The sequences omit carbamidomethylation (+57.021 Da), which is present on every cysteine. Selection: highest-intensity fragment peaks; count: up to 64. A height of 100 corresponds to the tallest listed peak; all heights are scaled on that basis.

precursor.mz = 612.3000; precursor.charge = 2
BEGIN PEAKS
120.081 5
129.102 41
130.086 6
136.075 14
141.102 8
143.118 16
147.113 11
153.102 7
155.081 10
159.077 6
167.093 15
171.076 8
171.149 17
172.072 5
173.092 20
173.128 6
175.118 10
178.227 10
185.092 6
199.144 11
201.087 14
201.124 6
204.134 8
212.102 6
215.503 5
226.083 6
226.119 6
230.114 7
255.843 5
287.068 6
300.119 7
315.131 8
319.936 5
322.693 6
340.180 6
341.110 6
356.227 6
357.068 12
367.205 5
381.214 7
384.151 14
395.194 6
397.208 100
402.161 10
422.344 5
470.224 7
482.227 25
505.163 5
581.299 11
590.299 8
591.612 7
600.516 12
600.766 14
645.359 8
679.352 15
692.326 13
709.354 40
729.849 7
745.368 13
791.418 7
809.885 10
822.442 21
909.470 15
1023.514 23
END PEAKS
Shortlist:
  AENSIQVSM[Oxidation]TK (prob. 99%)
Elemental formula: C49H86N14O20S
Monoisotopic mass: 1222.5864 Da
Bonds covered: 8 of 10
Explained peaks: y1-H2O 129.102, y6 709.354, y4 482.227, y9 1023.514, y7 822.442, a2 173.092, y8 909.470, b2 201.087, b4-H2O 384.151, y6-NH3 692.326, y5 581.299, y1 147.113, b4 402.161, y6-CH4SO 645.359, b3 315.131, y3 395.194, y1-NH3 130.086

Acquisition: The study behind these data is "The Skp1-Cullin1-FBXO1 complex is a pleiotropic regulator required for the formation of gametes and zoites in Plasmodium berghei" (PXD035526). This sample is of Plasmodium berghei anka origin. Conditions of this sample: strain: ANKA; extract: anti-HA co-immunoprecipitation.